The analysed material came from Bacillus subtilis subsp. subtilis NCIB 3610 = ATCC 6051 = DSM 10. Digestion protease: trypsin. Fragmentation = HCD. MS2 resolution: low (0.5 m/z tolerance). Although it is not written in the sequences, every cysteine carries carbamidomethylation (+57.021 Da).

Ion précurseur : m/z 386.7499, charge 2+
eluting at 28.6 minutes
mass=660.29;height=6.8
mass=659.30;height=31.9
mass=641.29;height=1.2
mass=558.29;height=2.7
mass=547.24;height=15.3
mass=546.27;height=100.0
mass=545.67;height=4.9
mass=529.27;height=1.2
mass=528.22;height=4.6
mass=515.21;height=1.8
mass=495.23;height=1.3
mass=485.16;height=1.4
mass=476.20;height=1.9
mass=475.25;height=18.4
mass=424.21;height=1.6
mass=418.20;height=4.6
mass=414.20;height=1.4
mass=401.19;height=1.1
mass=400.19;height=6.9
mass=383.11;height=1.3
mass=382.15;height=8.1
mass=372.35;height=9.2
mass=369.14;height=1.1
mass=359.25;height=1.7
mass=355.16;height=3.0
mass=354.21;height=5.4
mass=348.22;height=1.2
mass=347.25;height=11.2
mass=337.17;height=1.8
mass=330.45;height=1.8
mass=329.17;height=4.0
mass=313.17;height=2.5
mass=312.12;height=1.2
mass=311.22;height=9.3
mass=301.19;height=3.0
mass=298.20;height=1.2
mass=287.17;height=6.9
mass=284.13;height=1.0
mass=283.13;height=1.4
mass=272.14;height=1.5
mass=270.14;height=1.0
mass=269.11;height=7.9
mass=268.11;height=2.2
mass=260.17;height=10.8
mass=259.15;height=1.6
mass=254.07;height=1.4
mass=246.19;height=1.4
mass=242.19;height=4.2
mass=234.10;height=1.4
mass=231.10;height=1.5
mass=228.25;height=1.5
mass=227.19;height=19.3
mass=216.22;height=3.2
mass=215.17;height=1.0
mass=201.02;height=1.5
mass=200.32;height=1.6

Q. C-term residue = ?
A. Lysine, i.e. K.

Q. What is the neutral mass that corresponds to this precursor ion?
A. 771.485 Da = 2 × (m/z − 1.00728).

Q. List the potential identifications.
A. LLAGASLK (99%)

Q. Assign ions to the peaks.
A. 227.19 -> b2, 242.19 -> y2-H2O, 260.17 -> y2, 329.17 -> y3-H2O, 347.25 -> y3, 355.16 -> b4, 400.19 -> y4-H2O, 418.20 -> y4, 475.25 -> y5, 476.20 -> y5+i, 528.22 -> y6-H2O, 546.27 -> y6, 547.24 -> y6+i, 659.30 -> y7, 660.29 -> y7+i